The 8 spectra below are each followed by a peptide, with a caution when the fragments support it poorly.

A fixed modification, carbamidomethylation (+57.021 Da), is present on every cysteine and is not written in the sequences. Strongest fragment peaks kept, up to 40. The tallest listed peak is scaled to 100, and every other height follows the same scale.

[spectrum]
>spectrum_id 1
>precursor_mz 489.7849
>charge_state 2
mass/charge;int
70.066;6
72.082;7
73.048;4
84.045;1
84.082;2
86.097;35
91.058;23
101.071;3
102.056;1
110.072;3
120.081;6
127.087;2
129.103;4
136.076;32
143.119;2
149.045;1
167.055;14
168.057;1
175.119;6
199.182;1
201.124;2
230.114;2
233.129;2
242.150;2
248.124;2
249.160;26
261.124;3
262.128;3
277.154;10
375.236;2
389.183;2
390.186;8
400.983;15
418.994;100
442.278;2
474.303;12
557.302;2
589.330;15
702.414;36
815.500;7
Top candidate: YLLDVSLR (secure)
Fragment matches:
m/z 702.41: y6
m/z 86.10: imm(L/I)
m/z 136.08: imm(Y)
m/z 249.16: a2
m/z 589.33: y5
m/z 474.30: y4
m/z 277.15: b2
m/z 72.08: imm(V)
m/z 815.50: y7
m/z 175.12: y1
m/z 375.24: y3
m/z 201.12: int(SL)

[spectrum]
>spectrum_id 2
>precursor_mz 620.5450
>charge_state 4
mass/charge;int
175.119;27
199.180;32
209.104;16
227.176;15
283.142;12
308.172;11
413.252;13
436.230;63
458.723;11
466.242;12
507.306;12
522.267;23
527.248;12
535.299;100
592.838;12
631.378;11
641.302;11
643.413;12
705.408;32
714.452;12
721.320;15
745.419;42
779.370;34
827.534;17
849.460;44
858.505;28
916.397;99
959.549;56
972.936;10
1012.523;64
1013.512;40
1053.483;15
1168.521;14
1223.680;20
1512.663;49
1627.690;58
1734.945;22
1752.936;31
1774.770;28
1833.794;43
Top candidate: HAVQVLGFDACLDHHAADFAER (secure)
Fragment matches:
m/z 535.30: b5
m/z 916.40: y16 2+
m/z 436.23: b4
m/z 1627.69: y14
m/z 1512.66: y13
m/z 779.37: y7
m/z 705.41: b7
m/z 1774.77: y15
m/z 175.12: y1
m/z 522.27: y4
m/z 209.10: b2
m/z 721.32: y12 2+
m/z 1053.48: y9
m/z 1168.52: y10
m/z 507.31: a5
m/z 527.25: y9 2+
m/z 458.72: y8 2+
m/z 641.30: y11 2+
m/z 308.17: b3
m/z 972.94: y17 2+

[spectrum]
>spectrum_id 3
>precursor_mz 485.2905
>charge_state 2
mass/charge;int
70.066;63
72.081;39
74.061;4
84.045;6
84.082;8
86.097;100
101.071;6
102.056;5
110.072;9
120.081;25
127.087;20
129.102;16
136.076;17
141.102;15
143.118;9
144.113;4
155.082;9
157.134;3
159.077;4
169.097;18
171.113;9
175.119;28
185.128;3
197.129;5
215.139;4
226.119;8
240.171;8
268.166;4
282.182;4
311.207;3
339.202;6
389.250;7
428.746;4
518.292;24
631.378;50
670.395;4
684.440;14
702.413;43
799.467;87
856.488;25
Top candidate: LGPALETLR (secure)
Fragment matches:
m/z 86.10: imm(L/I)
m/z 799.47: y7
m/z 70.07: imm(P)
m/z 631.38: y5
m/z 702.41: y6
m/z 175.12: y1
m/z 856.49: y8
m/z 518.29: y4
m/z 127.09: int(GP-CO)
m/z 169.10: int(PA)
m/z 141.10: int(PA-CO)
m/z 155.08: int(GP)
m/z 171.11: b2
m/z 143.12: a2
m/z 226.12: int(GPA)
m/z 240.17: a3
m/z 389.25: y3
m/z 339.20: b4
m/z 84.05: imm(E-H2O)
m/z 197.13: int(TL-H2O)
m/z 102.06: imm(E)
m/z 74.06: imm(T)
m/z 268.17: b3
m/z 215.14: int(TL)
m/z 428.75: y8 2+
m/z 282.18: int(PAL)
m/z 311.21: a4
m/z 157.13: int(AL-CO)
m/z 185.13: int(AL)

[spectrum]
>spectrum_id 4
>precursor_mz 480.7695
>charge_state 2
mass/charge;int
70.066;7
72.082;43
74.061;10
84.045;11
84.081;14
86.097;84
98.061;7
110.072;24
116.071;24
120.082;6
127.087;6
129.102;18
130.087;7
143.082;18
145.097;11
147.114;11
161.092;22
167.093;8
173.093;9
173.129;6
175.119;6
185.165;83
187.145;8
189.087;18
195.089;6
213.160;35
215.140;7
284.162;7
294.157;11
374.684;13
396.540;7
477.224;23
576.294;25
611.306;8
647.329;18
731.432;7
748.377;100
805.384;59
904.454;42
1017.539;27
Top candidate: LVTAVACAR (secure)
Fragment matches:
m/z 748.38: y7
m/z 86.10: imm(L/I)
m/z 185.17: a2
m/z 72.08: imm(V)
m/z 213.16: b2
m/z 576.29: y5
m/z 477.22: y4
m/z 647.33: y6
m/z 145.10: int(TA-CO)
m/z 74.06: imm(T)
m/z 173.09: int(TA)
m/z 175.12: y1

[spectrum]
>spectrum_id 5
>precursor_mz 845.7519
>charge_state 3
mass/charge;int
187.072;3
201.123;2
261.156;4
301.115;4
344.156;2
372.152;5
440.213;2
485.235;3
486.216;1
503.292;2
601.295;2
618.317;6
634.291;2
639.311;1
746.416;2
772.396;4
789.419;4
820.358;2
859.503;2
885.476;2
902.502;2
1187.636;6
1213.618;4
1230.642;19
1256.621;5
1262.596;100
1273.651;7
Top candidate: GELM[Oxidation]ALCTLEAGKSLQDGIDEIR (uncertain)
Fragment matches:
m/z 1262.60: b12
m/z 1273.65: y11
m/z 301.12: int(QDG)
m/z 187.07: b2
m/z 201.12: int(SL)

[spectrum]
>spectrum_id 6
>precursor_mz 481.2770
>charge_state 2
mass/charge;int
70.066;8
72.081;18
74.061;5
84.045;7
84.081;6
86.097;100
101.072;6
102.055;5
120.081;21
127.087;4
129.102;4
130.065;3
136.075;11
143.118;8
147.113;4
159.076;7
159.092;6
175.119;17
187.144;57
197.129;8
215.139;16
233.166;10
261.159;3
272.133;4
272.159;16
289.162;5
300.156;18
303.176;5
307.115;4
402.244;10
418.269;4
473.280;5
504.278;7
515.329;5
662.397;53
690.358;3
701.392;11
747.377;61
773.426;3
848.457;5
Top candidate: IEGFILNR (probable)
Fragment matches:
m/z 86.10: imm(L/I)
m/z 662.40: y5
m/z 120.08: imm(F)
m/z 300.16: b3
m/z 175.12: y1
m/z 272.16: a3
m/z 215.14: a2
m/z 402.24: y3
m/z 233.17: int(FI-CO)
m/z 84.05: imm(E-H2O)
m/z 289.16: y2
m/z 848.46: y7
m/z 102.06: imm(E)
m/z 515.33: y4
m/z 272.13: y2-NH3
m/z 261.16: int(FI)

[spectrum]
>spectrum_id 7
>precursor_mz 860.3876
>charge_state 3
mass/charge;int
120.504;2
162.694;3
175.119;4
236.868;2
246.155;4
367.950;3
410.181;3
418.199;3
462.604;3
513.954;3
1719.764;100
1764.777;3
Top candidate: M[Oxidation]CM[Oxidation]PQQTPTPMIDRSQVEQNR (outside chance) / M[Oxidation]CMPQQTPTPM[Oxidation]IDRSQVEQNR (outside chance) / MCM[Oxidation]PQQTPTPM[Oxidation]IDRSQVEQNR (outside chance)
Fragment matches for the first candidate:
m/z 1719.76: b14
m/z 175.12: y1

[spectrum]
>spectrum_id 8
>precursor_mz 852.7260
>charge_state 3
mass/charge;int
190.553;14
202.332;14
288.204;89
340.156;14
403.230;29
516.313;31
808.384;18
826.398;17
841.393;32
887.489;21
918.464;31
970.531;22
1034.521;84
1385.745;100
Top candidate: ASDQGPNAGQNDNGPVM[Oxidation]EEILDLR (uncertain)
Fragment matches:
m/z 288.20: y2
m/z 1034.52: y8
m/z 516.31: y4
m/z 403.23: y3
m/z 887.49: y7

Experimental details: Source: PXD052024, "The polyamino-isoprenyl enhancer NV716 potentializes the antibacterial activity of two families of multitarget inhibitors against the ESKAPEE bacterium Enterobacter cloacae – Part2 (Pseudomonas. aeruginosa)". This sample is of Pseudomonas aeruginosa BWHPSA046 origin. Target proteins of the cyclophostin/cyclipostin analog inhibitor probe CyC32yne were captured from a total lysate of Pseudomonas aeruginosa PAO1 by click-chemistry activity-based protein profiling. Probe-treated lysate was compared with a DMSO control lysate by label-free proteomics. The protein sample was treated with trypsin for digestion. Instrument used: Q Exactive Plus. The software merged each recognised isotope cluster into one peak at charge 1.